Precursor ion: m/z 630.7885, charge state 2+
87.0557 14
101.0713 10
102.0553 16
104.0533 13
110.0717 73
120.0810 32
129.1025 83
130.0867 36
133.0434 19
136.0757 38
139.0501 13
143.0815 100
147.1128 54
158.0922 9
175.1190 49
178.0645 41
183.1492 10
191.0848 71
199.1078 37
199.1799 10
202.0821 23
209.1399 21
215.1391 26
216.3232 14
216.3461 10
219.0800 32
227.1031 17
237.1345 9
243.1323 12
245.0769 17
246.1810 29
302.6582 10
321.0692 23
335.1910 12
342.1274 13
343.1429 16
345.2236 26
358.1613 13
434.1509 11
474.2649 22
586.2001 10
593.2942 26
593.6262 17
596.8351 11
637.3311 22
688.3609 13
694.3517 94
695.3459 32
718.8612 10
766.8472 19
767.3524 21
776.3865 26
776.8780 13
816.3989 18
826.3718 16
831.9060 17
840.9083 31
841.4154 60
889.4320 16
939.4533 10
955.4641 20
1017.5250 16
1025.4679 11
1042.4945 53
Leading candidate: SMSNFGYEVAR
Probability: 0.99
PTMs: none; Calculated monoisotopic mass: 1259.5605 Da; Mass error: +1.6 ppm; Cleavages seen: 8 of 10; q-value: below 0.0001; Organism: Echinococcus multilocularis; Precursor neutral mass: 1259.562 Da; Order taken from the database: S1-M2, V9-A10
Peak assignments: N immonium (87.0557), E immonium (102.0553), M immonium (104.0533), F immonium (120.0810), Y immonium (136.0757), y1-NH3+ (158.0922), y1+ (175.1190), a2+ (191.0848), b2+ (219.0800), y3+ (345.2236), y4+ (474.2649), y5+ (637.3311), y6+ (694.3517), y7+ (841.4154), y8+ (955.4641), y9-NH3+ (1025.4679), y9+ (1042.4945)

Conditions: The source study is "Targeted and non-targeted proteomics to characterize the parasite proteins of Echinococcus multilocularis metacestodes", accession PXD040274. Species: Echinococcus multilocularis. The sample: material: metacestode vesicle tissue; method: nanoLC C18, Q Exactive, data-dependent label-free. The digest was prepared with trypsin. MS2 fragmentation method: HCD.